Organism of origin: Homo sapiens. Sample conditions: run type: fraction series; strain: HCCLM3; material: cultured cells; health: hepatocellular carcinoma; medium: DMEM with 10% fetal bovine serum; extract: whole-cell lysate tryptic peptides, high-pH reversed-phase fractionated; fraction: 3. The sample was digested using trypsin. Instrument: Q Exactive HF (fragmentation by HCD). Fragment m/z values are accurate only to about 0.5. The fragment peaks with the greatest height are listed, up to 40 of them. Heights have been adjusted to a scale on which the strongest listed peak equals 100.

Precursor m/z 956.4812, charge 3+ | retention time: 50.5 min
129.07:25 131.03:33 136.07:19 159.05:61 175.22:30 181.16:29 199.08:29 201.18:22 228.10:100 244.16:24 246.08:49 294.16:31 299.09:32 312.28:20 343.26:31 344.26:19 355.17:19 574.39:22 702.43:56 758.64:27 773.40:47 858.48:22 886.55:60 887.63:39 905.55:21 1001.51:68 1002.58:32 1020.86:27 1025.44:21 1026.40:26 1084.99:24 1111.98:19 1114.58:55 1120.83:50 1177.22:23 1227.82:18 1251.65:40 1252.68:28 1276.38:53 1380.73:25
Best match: SASAPTLAETEKETAEHLDLAGASSRPK
Reliability: confident
Calculated monoisotopic mass: 2866.4308 Da
Precursor error: -3.2 ppm
Explained intensity: 75%
Cleavages seen: 19 of 27
From protein: Isoform 2 of Liprin-beta-1 (PPFIBP1, Q86W92-2)
Residues: 532-559
Species: Homo sapiens
Observed mass: 2866.422 Da
Stretches of unproven order: S1-A2, T10-E11, K12-A15, S24-R26, P27-K28
Peak assignments: 244.16 y2 +PK, 574.39 y5 +SSR, 702.43 y7 +GA, 773.40 y8 +A, 886.55 y9 +L, 1001.51 y10 +D, 1114.58 y11 +L, 1251.65 y12 +H, 1380.73 y13 +E, 905.55 y17++, 1020.86 y19++ +TE, 1084.99 y20++ +E, 1120.83 y21++ +A, 1177.22 y22++ +L, 1227.82 y23++ +T, 1276.38 y24++ +P, 159.05 b2 +SA, 246.08 b3 +S, 1111.98 b22++, 129.07 y1-H2O, 228.10 b3-H2O, 299.09 b4-H2O, 131.03 a2, 887.63 y9 13C, 1002.58 y10 13C, 1252.68 y12 13C